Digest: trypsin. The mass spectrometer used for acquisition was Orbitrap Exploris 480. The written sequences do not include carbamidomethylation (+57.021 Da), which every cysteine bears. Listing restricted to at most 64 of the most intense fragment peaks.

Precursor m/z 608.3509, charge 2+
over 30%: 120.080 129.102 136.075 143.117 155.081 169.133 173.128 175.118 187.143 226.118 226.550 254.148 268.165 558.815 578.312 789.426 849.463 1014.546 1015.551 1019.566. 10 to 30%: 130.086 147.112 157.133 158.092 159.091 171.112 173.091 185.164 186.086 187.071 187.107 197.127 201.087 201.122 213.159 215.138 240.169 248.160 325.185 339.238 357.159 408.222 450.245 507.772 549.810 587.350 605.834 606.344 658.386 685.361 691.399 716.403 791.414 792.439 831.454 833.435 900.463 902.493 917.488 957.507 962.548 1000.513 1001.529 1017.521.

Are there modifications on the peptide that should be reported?
Nope.

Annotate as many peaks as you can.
{"y1-H2O": 129.102, "y1-NH3": 130.086, "y1": 147.112, "a2": 169.133, "b2": 197.127, "y2": 248.160, "b3": 254.148, "int PGL": 268.165, "int PGLG": 325.185, "y12-H2O(2+)": 549.810, "y12(2+)": 558.815, "y6": 578.312, "y7": 691.399, "y8": 792.439, "y9-H2O": 831.454, "y9": 849.463, "y10": 962.548, "y11": 1019.566}

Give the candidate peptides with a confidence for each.
#1 VPGLGTIGATTTK 99%

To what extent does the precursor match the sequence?
theoretical_mz=608.3508; error=+0.2 ppm.

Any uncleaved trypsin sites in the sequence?
Zero.

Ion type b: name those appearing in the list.
b2 and b3.

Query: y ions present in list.
y1, y2, y6, y7, y8, y9, y10, y11 and y12.